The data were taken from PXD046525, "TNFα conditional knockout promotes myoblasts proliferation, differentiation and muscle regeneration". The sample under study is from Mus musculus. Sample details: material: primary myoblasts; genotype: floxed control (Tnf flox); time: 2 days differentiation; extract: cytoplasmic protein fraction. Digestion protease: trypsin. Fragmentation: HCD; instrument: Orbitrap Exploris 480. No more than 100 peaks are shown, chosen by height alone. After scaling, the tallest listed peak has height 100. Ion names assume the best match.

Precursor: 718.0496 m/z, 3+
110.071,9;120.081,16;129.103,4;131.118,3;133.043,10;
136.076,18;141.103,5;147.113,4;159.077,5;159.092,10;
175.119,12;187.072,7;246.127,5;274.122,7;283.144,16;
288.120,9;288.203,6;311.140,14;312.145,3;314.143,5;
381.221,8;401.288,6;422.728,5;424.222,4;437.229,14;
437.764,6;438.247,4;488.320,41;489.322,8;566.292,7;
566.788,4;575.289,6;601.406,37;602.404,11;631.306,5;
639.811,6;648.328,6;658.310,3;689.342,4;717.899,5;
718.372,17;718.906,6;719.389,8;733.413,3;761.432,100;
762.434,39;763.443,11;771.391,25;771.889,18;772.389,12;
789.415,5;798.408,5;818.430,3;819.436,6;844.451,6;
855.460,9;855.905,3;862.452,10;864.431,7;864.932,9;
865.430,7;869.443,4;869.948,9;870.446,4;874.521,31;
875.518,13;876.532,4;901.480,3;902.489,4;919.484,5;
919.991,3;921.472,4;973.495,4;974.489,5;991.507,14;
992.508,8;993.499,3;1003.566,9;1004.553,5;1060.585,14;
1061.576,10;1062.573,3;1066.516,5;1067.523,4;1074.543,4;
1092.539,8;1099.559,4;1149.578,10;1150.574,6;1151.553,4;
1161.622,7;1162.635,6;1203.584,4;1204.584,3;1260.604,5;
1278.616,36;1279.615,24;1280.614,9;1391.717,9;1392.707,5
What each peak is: y1 +R (175.119) | y2 +L (288.203) | y3 +L (401.288) | y4 +S (488.320) | y5 +L (601.406) | y6 +C[+57.0215] (761.432) | y6++ (381.221) | y7 +I (874.521) | y7++ (437.764) | y8 +E (1003.566) | y9 +G (1060.585) | y10 +T (1161.622) | b3 +IWH (437.229) | b5 +PN (648.328) | b7 +IT (862.452) | b8 +E (991.507) | b9 +T (1092.539) | b10 +G (1149.578) | b10++ (575.289) | b11 +E (1278.616) | b11++ (639.811) | b5-NH3 (631.306) | b7-H2O (844.451) | b7-H2O++ (422.728) | b8-H2O (973.495) | b9-H2O (1074.543) | b11-H2O (1260.604) | internal TG (159.077) | internal GE (187.072) | internal IC[+57.0215]-CO (246.127) | internal IC[+57.0215] (274.122) | internal ETG (288.120) | imm H (110.071) | imm C(cam) (133.043) | imm W (159.092) | y4 iso1 (489.322) | y5 iso1 (602.404) | y6 iso1 (762.434) | y6 iso2 (763.443) | y7 iso1 (875.518) | b8 iso1 (992.508) | b10 iso1 (1150.574) | y10 iso1 (1162.635) | b11 iso1 (1279.615) | b11 iso2 (1280.614)
Top candidate: IWHPNITETGEIC[+57.0215]LSLLR (confident)
PTMs: carbamidomethylation on C13
Error: +5.7 ppm
Bonds covered: 13 of 17
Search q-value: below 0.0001
Measured neutral mass: 2151.127 Da